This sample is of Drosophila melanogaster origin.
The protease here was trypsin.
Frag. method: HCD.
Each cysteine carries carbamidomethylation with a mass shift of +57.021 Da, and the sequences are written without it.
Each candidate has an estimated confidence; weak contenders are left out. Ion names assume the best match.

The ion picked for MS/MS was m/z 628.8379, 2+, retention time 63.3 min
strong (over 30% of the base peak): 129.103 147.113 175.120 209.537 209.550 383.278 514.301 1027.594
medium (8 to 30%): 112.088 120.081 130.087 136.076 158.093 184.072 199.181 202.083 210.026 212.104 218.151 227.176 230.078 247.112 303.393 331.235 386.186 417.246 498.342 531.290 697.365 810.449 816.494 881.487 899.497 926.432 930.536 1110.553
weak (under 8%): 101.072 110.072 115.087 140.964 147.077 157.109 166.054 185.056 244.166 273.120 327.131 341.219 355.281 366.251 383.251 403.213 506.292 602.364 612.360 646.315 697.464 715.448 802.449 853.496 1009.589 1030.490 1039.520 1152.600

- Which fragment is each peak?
  y1 +K (147.11); y2 +A (218.15); y3 +L (331.24); y5 +RD (602.36); y6 +I (715.45); y7 +T (816.49); y8 +N (930.54); y9 +P (1027.59); y9++ (514.30); b2 +ND (230.08); b3 +P (327.13); b8 (926.43); b9 +L (1039.52); b10 +A (1110.55); y1-H2O (129.10); y1-NH3 (130.09); y9-H2O (1009.59); a2 (202.08); internal PNTIRD (697.37); R-NH3 immonium (112.09)

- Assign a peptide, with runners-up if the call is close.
  NDPNTIRDLAK [near certain]

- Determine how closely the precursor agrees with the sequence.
  Referenced to the computed m/z of 628.8333, the error is +7.3 ppm.

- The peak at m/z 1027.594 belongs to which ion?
  m/z 1027.594 is labelled y9, which refers to the last 9 residues (PNTIRDLAK), charge 1+.

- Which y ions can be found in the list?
  y1, y2, y3, y5, y6, y7, y8 and y9.